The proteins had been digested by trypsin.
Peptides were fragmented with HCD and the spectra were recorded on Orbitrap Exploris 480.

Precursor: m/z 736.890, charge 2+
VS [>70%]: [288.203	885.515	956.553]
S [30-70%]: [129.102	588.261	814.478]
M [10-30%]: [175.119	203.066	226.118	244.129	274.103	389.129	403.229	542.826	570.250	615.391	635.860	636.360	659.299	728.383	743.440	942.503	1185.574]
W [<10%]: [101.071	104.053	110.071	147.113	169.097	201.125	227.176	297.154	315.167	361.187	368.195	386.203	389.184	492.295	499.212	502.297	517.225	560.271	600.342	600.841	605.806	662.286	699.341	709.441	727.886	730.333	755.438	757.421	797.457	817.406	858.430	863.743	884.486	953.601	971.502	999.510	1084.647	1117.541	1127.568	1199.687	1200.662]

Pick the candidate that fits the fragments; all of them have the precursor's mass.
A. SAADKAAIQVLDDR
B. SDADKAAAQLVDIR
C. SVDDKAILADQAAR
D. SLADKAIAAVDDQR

Select B (SDADKAAAQLVDIR).

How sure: very high
Interpreted peaks:
mz,ion
288.20,y2
956.55,y9
885.52,y8
814.48,y7
588.26,b6
203.07,b2
389.13,b4
743.44,y6
570.25,b6-H2O
1185.57,b12
175.12,y1
244.13,internal DK
659.30,b7
542.83,y10++
636.36,y12++ M+1
635.86,y12++
403.23,y3
274.10,b3
1084.65,y10
517.23,b5
386.20,y3-NH3
502.30,y4
730.33,b8
315.17,internal ADK
727.89,precursor-H2O++
600.84,y11++ M+1
600.34,y11++
499.21,b5-H2O
797.46,y7-NH3
560.27,a6
101.07,immonium Q